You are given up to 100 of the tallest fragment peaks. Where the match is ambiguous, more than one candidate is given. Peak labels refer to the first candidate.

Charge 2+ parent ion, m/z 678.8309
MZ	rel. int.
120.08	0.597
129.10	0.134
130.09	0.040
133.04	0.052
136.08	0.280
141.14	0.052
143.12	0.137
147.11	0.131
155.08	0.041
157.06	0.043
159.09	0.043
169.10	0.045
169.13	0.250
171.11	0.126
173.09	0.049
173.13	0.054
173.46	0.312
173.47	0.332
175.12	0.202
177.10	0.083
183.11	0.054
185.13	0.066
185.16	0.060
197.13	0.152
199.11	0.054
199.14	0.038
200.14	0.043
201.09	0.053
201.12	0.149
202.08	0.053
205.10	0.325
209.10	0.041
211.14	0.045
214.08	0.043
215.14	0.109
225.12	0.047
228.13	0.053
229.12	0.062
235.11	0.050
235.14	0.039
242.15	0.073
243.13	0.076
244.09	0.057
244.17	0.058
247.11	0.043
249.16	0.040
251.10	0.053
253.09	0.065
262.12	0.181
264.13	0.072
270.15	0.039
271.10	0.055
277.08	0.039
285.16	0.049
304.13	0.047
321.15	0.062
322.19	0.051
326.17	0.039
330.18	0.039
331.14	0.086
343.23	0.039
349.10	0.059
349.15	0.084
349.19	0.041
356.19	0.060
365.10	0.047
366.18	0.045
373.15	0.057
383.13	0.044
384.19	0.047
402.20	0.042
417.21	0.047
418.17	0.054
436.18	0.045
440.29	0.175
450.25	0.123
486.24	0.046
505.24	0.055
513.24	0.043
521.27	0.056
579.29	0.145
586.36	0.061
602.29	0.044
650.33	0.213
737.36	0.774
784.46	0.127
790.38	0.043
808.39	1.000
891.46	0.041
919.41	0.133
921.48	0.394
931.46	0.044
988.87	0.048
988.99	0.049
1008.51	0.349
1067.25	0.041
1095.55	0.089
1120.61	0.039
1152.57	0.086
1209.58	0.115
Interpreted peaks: 175.12 y(1) +R | 322.19 y(2) +F | 450.25 y(3) +Q | 579.29 y(4) +E | 650.33 y(5) +A | 737.36 y(6) +S | 808.39 y(7) +A | 921.48 y(8) +L | 1008.51 y(9) +S | 1095.55 y(10) +S | 1152.57 y(11) +G | 1209.58 y(12) +G | 205.10 b(2) +FG | 262.12 b(3) +G | 349.15 b(4) +S | 436.18 b(5) +S | 790.38 y(7)-H2O | 331.14 b(4)-H2O | 418.17 b(5)-H2O | 602.29 b(7)-H2O | 177.10 a(2) | 321.15 a(4) | 173.09 AE-CO internal | 173.13 SL-CO internal | 183.11 SL-H2O internal | 185.13 LA internal | 201.09 AE internal | 201.12 SL internal | 202.08 GGS internal | 120.08 F immonium
Best candidate: FGGSSLASAEQFR [very strong]
Molecular formula: C59H89N17O20; Calculated mass: 1355.6470 Da; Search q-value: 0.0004; Neutral mass: 1355.647 Da; Residues whose order the peaks leave open: none

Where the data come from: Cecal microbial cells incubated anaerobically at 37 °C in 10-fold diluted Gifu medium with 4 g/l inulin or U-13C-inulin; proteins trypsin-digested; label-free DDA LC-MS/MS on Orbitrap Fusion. Digested with trypsin. Spectra were acquired by HCD fragmentation; the instrument was Orbitrap Fusion.